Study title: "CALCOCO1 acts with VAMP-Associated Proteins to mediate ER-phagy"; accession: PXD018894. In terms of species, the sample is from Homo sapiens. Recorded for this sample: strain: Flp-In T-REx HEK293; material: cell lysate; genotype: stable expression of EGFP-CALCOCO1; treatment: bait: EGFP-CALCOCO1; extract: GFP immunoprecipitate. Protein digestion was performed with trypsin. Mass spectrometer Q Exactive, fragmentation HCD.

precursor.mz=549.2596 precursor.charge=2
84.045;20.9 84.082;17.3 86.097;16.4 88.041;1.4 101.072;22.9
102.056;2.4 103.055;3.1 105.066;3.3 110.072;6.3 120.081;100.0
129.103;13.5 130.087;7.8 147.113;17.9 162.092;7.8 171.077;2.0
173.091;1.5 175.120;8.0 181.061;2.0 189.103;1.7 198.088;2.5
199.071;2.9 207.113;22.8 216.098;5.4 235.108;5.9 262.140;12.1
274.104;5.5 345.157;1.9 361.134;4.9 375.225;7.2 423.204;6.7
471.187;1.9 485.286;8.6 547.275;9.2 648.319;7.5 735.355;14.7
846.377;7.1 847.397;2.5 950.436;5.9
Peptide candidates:
#1 FSQSTGDIDK, probability 99%
Mods: none
Chemical formula: C46H72N12O19
Calculated monoisotopic mass: 1096.5037 Da
Share of listed intensity explained: 86%
Cleavages seen: 8 of 9
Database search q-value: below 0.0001
Protein: Transcription initiation factor TFIID subunit 1 (TAF1, P21675)
Residues: 342-351
Taxon: Homo sapiens
Stretches of unproven order: G6-D7
Fragment annotation:
- 84.05: imm Q-NH3
- 84.08: imm K-NH3
- 86.10: imm L/I
- 88.04: imm D
- 101.07: imm Q
- 120.08: imm F
- 129.10: y_1-H2O
- 130.09: y_1-NH3
- 147.11: y_1
- 198.09: int(SQ-H2O)
- 207.11: a_2
- 216.10: int(SQ)
- 235.11: b_2
- 262.14: y_2
- 274.10: int(TGD)
- 345.16: b_3-H2O
- 361.13: int(STGD)
- 375.23: y_3
- 423.20: y_8-H2O++
- 547.28: y_5
- 648.32: y_6
- 735.36: y_7
- 846.38: y_8-NH3
- 950.44: y_9